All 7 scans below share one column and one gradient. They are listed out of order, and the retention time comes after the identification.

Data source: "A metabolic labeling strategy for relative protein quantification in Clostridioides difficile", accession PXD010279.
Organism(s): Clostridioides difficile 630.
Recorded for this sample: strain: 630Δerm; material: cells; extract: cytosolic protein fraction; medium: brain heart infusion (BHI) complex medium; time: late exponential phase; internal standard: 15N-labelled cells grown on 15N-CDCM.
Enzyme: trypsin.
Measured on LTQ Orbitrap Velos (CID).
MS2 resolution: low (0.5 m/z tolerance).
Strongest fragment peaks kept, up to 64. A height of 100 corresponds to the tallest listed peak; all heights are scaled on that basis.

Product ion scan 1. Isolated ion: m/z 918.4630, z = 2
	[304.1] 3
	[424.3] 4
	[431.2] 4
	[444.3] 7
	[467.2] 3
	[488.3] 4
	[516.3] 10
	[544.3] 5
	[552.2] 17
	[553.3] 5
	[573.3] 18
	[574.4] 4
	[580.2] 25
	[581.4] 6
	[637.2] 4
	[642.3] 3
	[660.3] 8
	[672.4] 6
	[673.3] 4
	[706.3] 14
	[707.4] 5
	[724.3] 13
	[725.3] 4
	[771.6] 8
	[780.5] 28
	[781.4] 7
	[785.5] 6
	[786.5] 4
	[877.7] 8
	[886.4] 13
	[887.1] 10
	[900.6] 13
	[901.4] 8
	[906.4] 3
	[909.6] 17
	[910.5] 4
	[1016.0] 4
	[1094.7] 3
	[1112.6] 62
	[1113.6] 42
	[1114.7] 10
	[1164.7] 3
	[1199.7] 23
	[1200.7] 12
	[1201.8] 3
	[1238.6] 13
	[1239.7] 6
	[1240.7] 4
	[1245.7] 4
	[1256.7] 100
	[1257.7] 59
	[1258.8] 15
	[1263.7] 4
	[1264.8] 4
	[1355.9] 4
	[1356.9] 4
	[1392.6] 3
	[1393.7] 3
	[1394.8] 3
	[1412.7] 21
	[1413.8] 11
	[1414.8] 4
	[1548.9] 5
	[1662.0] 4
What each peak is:
y(12): 1256.7
y(10): 1112.6
y(12) M+1: 1257.7
y(10) M+1: 1113.6
y(15)++: 780.5
b(5): 580.2
y(11): 1199.7
y(14): 1412.7
y(5): 573.3
precursor-H2O++: 909.6
a(5): 552.2
b(7)-H2O: 706.3
b(7): 724.3
y(8): 900.6
y(12)-H2O: 1238.6
y(11) M+1: 1200.7
y(14) M+1: 1413.8
y(15)-H2O++: 771.6
y(4): 444.3
y(6): 672.4
b(5) M+1: 581.4
y(7): 785.5
b(7)-H2O M+1: 707.4
b(3): 424.3
y(5) M+1: 574.4
b(6): 637.2
b(7) M+1: 725.3
b(12): 1263.7
b(12) M+1: 1264.8
y(7) M+1: 786.5
b(12)-H2O: 1245.7
y(10)-H2O: 1094.7
y(14)-H2O: 1394.8
b(13) M+1: 1393.7
b(13): 1392.6
What it could be:
1. YLM(+15.99)GVGSPDDLVEGVIR (confidence 99%)
RT (min): 68.5

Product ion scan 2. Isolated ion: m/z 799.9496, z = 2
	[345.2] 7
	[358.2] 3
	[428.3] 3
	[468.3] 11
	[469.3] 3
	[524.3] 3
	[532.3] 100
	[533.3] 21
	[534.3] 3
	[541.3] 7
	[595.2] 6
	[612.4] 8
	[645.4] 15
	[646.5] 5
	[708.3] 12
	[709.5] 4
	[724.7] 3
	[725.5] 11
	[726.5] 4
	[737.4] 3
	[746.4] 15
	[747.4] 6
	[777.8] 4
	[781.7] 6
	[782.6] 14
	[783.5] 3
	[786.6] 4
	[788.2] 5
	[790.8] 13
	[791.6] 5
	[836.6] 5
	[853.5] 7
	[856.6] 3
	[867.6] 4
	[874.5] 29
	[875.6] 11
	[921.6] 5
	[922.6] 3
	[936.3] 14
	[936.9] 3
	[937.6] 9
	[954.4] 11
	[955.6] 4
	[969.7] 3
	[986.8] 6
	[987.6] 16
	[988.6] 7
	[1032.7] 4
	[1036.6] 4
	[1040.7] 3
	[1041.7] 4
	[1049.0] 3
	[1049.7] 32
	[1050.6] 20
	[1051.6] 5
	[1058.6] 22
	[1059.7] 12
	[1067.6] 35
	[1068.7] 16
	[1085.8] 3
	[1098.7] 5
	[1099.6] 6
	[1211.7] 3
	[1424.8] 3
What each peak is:
y(4): 532.3
b(10): 1067.6
b(10)-H2O: 1049.7
y(7): 874.5
y(9): 1058.6
y(4) M+1: 533.3
b(10) M+1: 1068.7
y(8): 987.6
y(6): 746.4
y(5): 645.4
precursor-H2O++: 790.8
y(12)++ or b(7)-NH3: 708.3
y(9) M+1: 1059.7
b(7): 725.5
b(9): 954.4
y(7) M+1: 875.6
b(9)-NH3: 937.6
b(6): 612.4
b(8): 853.5
b(5): 541.3
y(8) M+1: 988.6
b(6)-NH3: 595.2
y(6) M+1: 747.4
y(5) M+1: 646.5
b(8)-NH3: 836.6
b(9) M+1: 955.6
b(7) M+1: 726.5
y(9)-NH3: 1041.7
b(5)-NH3: 524.3
b(4): 428.3
b(13): 1424.8
y(7)-H2O: 856.6
What it could be:
1. IAENIAIQTIPM(+15.99)LR (confidence 99%)
RT (min): 59.3

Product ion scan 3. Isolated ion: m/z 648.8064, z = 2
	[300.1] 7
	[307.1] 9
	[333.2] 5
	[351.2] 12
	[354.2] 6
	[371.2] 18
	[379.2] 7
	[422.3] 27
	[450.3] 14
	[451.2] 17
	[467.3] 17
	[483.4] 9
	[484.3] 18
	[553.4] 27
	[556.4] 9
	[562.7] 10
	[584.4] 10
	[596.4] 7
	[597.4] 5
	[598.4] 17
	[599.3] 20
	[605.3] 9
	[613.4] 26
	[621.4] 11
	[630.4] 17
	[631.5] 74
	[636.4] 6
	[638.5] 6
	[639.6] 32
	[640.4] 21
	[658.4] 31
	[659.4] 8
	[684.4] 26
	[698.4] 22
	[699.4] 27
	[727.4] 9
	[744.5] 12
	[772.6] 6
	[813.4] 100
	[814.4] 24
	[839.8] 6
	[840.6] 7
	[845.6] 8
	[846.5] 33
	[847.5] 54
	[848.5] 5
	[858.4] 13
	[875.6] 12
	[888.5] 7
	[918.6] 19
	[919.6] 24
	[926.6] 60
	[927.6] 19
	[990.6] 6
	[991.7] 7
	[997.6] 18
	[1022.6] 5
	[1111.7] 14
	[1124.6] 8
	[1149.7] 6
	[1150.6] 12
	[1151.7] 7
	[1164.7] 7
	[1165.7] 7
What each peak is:
y(6): 813.4
y(7): 926.6
precursor-H2O++: 639.6
y(3): 422.3
y(4): 553.4
y(5): 684.4
b(6): 613.4
y(6) M+1: 814.4
y(7) M+1: 927.6
b(5): 484.3
y(8): 997.6
b(4): 371.2
b(5)-NH3: 467.3
y(9): 1111.7
b(8)-NH3: 858.4
b(7): 744.5
b(8): 875.6
b(10): 1150.6
y(9)++: 556.4
b(7)-NH3: 727.4
b(3): 300.1
b(10) M+1: 1151.7
b(6)-NH3: 596.4
b(4)-NH3: 354.2
b(9): 1022.6
What it could be:
1. ANNAIEMMFQK (confidence 99%)
RT (min): 60.4

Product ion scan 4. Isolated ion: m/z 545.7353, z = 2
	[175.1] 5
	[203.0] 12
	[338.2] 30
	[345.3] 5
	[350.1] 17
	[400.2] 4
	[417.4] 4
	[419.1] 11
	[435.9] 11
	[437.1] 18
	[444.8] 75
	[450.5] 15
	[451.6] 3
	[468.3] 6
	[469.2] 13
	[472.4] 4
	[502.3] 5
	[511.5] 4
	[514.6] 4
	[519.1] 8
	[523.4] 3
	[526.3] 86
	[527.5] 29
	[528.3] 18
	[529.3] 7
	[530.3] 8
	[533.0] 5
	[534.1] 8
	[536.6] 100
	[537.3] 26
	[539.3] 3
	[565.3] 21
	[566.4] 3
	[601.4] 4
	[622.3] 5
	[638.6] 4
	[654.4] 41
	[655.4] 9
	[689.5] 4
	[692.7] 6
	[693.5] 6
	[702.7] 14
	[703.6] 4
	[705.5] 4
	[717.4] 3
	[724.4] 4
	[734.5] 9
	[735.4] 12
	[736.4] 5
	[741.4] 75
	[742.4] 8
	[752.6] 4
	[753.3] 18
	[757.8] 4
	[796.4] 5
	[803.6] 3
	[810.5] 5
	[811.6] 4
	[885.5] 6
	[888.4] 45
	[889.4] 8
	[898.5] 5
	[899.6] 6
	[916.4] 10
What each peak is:
precursor-H2O++: 536.6
y(4): 526.3
y(7)++: 444.8
y(6): 741.4
y(7): 888.4
y(5): 654.4
y(2): 338.2
b(5): 565.3
b(7): 753.3
b(4): 437.1
b(3): 350.1
y(3): 469.2
b(7)-H2O: 735.4
b(2): 203.0
y(7)-H2O++: 435.9
b(8): 916.4
y(5) M+1: 655.4
y(7) M+1: 889.4
y(6) M+1: 742.4
y(8)++: 502.3
b(6): 622.3
y(6)-NH3: 724.4
b(5) M+1: 566.4
What it could be:
1. SDFSQGMYR (confidence 99%)
RT (min): 37.0

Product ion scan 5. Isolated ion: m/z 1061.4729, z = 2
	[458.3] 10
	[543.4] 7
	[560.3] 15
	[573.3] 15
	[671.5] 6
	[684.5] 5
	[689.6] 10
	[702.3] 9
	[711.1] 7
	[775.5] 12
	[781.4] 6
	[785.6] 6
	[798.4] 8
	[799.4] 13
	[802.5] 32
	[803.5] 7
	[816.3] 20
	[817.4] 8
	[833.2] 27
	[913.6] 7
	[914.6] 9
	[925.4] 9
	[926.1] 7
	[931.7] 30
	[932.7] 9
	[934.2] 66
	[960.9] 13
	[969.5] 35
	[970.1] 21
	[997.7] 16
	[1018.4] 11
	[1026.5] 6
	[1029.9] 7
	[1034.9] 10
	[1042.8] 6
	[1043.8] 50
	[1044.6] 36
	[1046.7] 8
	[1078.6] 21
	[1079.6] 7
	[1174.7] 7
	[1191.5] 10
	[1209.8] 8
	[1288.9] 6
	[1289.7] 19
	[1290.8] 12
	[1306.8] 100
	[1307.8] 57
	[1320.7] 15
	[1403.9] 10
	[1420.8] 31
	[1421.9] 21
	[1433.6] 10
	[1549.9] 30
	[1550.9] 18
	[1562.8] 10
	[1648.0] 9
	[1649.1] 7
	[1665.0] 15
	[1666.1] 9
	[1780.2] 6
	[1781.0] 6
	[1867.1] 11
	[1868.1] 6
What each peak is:
y(11): 1306.8
y(16)++: 934.2
y(11) M+1: 1307.8
b(10): 1044.6
y(17)++: 969.5
y(7): 802.5
y(12): 1420.8
y(8): 931.7
y(13): 1549.9
y(14)++: 833.2
y(12) M+1: 1421.9
y(9): 1078.6
b(8): 816.3
y(11)-NH3: 1289.7
y(13) M+1: 1550.9
b(12): 1320.7
y(14): 1665.0
y(5): 560.3
b(6): 573.3
b(8)-NH3: 799.4
y(13)++: 775.5
y(11)-NH3 M+1: 1290.8
y(16): 1867.1
y(18)++: 1018.4
b(11): 1191.5
b(14): 1562.8
y(12)-NH3: 1403.9
b(5): 458.3
b(13): 1433.6
y(6): 689.6
y(8) M+1: 932.7
y(14) M+1: 1666.1
b(7): 702.3
y(8)-NH3: 914.6
b(8)-H2O: 798.4
y(10): 1209.8
b(8) M+1: 817.4
b(11)-NH3: 1174.7
y(12)++: 711.1
y(9) M+1: 1079.6
y(5)-NH3: 543.4
y(7) M+1: 803.5
y(16) M+1: 1868.1
b(10)-H2O: 1026.5
y(11)-H2O: 1288.9
y(7)-NH3: 785.6
y(6)-H2O: 671.5
b(7)-H2O: 684.5
What it could be:
1. SPASDDENPMFELENGNKK (confidence 99%)
RT (min): 49.9

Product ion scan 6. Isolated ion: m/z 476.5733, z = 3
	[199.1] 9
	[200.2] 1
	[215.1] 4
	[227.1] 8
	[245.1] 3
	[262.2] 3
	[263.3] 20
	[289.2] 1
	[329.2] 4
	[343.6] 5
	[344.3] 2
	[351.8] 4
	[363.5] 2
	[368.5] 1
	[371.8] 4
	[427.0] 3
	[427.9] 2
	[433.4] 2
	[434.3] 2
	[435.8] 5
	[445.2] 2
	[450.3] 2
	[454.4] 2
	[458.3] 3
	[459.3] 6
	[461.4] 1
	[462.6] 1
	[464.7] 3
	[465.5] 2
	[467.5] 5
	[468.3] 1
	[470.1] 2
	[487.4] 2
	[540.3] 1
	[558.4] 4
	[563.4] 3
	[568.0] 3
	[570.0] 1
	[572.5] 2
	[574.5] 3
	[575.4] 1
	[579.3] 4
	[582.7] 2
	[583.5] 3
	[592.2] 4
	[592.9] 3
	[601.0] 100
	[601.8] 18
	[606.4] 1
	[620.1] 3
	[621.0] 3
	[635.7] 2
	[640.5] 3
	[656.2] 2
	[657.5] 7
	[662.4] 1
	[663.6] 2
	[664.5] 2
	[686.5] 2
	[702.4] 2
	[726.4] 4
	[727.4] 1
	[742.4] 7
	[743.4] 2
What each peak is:
b(2)-H2O: 227.1
y(5): 742.4
y(6)++: 435.8
y(5)++: 371.8
b(5): 558.4
y(4): 579.3
b(2): 245.1
y(3): 450.3
b(6): 686.5
y(5) M+1: 743.4
What it could be:
1. LMSLIQYEM(+15.99)QR (confidence 99%)
RT (min): 54.4

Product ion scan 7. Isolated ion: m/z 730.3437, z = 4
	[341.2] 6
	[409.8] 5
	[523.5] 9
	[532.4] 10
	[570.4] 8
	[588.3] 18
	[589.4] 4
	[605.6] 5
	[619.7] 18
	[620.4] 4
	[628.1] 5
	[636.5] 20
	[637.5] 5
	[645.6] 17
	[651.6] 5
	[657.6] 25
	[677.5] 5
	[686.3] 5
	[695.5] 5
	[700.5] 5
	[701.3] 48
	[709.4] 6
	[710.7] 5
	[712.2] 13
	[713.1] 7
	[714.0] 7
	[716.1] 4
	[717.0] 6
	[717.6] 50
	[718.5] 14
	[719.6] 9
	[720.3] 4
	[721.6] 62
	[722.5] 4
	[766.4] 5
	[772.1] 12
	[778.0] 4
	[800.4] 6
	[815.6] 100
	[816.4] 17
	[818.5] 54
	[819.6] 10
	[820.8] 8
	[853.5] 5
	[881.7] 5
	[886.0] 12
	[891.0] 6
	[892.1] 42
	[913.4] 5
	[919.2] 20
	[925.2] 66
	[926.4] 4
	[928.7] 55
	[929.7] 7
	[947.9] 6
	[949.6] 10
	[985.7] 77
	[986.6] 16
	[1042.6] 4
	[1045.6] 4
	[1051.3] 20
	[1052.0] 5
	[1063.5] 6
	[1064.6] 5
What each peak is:
b(13)++: 815.6
b(16)++: 985.7
b(23)+++: 925.2
b(15)++: 928.7
y(7): 818.5
y(6): 717.6
b(17)+++: 701.3
b(22)+++: 892.1
b(16)+++: 657.6
b(17)++: 1051.3
b(15)+++ or b(10)++: 619.7
y(5): 588.3
y(11)++: 645.6
y(6) M+1: 718.5
y(7) M+1: 819.6
b(4) or y(9)++: 532.4
y(8): 949.6
y(9): 1063.5
y(9) M+1: 1064.6
y(6)-NH3: 700.5
y(5) M+1: 589.4
y(9)-H2O: 1045.6
What it could be:
1. WSEEHKDVQVDIYPENMTEENVVK (confidence 99%)
RT (min): 95.1